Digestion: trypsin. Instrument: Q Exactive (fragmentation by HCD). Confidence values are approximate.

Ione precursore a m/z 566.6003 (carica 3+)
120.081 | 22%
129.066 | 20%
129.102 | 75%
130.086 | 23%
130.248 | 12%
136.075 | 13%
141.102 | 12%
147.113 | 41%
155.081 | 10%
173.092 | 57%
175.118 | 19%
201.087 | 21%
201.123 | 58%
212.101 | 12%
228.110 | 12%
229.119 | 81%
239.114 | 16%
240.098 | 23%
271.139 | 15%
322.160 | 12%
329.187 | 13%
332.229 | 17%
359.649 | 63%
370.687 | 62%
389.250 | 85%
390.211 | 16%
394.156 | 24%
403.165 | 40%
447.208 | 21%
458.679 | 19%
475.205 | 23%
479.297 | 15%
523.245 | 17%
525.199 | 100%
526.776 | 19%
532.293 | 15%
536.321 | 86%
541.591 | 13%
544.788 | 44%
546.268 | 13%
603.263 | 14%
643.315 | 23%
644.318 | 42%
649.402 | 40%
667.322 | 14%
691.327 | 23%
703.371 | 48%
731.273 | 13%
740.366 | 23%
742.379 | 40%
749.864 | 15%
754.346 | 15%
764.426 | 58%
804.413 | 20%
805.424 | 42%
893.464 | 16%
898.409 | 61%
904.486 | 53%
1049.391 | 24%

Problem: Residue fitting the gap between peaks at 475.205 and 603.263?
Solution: The step is 128.058; glutamine (Q) has residue mass 128.059 and matches it.

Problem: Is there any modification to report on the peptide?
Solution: Yes, it carries a diglycine remnant of ubiquitin on K12.

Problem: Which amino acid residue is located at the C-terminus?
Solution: Lysine, symbol K.

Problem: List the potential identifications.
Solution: AEHHQDSEDLFK(+114.04)K, confident, 99%

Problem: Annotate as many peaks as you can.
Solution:
- 147.11: y1
- 389.25: y2
- 536.32: y3
- 649.40: y4
- 764.43: y5
- 893.46: y6
- 201.09: b2
- 475.21: b4
- 603.26: b5
- 359.65: b6^2
- 403.17: b7^2
- 1049.39: b9
- 525.20: b9^2
- 129.10: y1-H2O
- 130.09: y1-NH3
- 394.16: b7-H2O^2
- 458.68: b8-H2O^2
- 173.09: a2
- 447.21: a4
- 201.12: int DL-CO
- 229.12: int DL
- 390.21: int FK(+114.04)
- 120.08: Imm-F

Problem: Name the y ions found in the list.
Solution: y1, y2, y3, y4, y5 and y6.

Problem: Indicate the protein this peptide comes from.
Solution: SUN domain-containing protein 2 (Sun2, Q8BJS4), residues 378 to 390; it is shared, with other genes numbering 1.

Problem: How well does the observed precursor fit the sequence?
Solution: That is an error of -0.8 ppm, since the calculated m/z is 566.6008.

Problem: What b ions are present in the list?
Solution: b2, b4, b5, b6, b7 and b9.